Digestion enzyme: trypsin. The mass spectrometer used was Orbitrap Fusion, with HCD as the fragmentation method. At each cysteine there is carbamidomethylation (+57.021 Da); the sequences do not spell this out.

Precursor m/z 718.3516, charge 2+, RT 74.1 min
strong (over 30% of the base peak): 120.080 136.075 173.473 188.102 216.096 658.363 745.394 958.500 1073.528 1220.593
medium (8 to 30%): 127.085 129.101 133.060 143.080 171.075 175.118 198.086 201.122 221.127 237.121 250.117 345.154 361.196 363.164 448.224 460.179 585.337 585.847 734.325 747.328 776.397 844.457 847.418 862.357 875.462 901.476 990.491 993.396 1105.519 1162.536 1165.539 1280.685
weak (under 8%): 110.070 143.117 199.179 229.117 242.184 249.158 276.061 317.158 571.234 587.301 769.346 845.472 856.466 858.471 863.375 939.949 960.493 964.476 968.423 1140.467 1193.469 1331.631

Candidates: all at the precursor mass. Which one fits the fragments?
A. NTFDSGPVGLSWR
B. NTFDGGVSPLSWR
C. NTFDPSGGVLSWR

Candidate B.

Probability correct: 99%
Labelled peaks:
175.118,y(1) +R
361.196,y(2) +W
448.224,y(3) +S
658.363,y(5) +PL
745.394,y(6) +S
844.457,y(7) +V
901.476,y(8) +G
958.500,y(9) +G
1073.528,y(10) +D
1220.593,y(11) +F
216.096,b(2) +NT
363.164,b(3) +F
198.086,b(2)-H2O
345.154,b(3)-H2O
460.179,b(4)-H2O
188.102,a(2)
201.122,int(LS)
120.080,imm. F